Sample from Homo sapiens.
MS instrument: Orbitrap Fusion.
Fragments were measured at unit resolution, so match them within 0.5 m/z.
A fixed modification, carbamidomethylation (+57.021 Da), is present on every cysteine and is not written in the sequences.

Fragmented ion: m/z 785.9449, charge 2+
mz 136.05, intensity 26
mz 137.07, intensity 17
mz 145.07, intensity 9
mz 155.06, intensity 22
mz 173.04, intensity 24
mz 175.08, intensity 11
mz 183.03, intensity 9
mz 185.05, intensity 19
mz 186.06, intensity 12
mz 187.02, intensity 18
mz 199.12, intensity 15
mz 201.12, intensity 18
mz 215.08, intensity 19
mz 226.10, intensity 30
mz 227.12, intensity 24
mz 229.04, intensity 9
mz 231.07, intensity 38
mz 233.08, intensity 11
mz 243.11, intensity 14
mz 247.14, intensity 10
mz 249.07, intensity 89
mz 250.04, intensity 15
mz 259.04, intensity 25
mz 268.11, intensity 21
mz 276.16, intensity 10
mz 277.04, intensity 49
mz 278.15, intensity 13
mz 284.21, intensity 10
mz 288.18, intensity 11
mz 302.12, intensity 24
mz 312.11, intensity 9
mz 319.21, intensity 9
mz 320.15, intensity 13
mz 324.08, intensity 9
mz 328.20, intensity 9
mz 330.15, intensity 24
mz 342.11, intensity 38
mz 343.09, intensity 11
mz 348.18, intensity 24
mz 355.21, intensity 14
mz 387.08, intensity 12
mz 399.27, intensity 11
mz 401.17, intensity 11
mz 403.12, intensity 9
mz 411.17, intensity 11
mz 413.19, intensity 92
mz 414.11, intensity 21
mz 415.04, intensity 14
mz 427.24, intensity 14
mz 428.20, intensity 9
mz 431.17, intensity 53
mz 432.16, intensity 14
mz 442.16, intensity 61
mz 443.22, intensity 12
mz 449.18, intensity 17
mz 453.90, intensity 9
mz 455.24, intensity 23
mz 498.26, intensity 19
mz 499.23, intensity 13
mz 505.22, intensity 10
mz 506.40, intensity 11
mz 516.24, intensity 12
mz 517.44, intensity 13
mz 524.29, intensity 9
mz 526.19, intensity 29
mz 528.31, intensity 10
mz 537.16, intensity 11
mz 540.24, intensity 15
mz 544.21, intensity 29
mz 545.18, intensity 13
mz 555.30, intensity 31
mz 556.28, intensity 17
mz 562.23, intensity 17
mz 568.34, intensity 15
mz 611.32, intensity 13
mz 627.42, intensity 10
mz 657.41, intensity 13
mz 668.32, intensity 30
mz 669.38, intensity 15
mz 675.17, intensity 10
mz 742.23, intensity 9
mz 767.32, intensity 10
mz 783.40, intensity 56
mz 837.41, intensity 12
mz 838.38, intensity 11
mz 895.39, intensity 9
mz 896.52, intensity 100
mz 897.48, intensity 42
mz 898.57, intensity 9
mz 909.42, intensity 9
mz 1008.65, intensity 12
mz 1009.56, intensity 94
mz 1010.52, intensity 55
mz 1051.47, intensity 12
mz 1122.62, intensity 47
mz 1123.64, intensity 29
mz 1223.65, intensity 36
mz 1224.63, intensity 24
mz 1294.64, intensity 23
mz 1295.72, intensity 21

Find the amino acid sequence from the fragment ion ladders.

Precursor m/z 785.9449 at 2+ works out to 1569.875 Da neutral mass.

y-ion ladder, read starting at the C-terminus, from H2O plus a proton (19.018):
y ion 155.06: +136.04 = a stretch that the mass alone does not identify
y ion 226.10: +71.04 = A
y ion 355.21: +129.11 = E
y ion 442.16: +86.95 = S
y ion 555.30: +113.14 = L/I
y ion 668.32: +113.02 = L/I
y ion 783.40: +115.08 = D
y ion 896.52: +113.12 = L/I
y ion 1009.56: +113.04 = L/I
y ion 1122.62: +113.06 = L/I
y ion 1223.65: +101.03 = T
y ion 1294.64: +70.99 = A
Step from the final y ion to the whole peptide (MH+): 276.24 = a gap, perhaps E + F, or E + M(+15.99), or L/I + Y

b ladder, starting at 1.007 for a proton, read from the N-terminus:
b2 277.04: +276.03 = a gap, perhaps E + F, or E + M(+15.99), or L/I + Y
b3 348.18: +71.14 = A
b4 449.18: +101.00 = T
b5 562.23: +113.05 = L/I
b6 675.17: +112.94 = L/I

Reading, N- to C-terminus: <gap 276.03>ATLLLDLLSEA<gap 136.04> (unresolved stretches are given as masses). Each L may be isoleucine.

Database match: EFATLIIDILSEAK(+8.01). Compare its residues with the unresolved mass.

276.03 Da is EF, whose residues add up to 276.111.
136.04 Da is K(+8.01), whose residues add up to 136.109.
Its calculated mass is 1569.875 Da, and the precursor gives 1569.875.

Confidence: 99%
Fragment assignments: y8 at 896.52, y9 at 1009.56, a2 at 249.07, y4 at 442.16, y7 at 783.40, y9 M+1 at 1010.52, b4-H2O at 431.17, b2 at 277.04, y10 at 1122.62, y8 M+1 at 897.48, y11 at 1223.65, y5 at 555.30, y2 at 226.10, y6 at 668.32, b5-H2O at 544.21, y10 M+1 at 1123.64, b2-H2O at 259.04, b3 at 348.18, y11 M+1 at 1224.63, b3-H2O at 330.15, y12 at 1294.64, y1 at 155.06, y12 M+1 at 1295.72, b5 at 562.23, b4 at 449.18, y6 M+1 at 669.38, y3 at 355.21, b4-H2O M+1 at 432.16, a3 at 320.15, b5-H2O M+1 at 545.18, y4 M+1 at 443.22, b6 at 675.17, y9 2+ at 505.22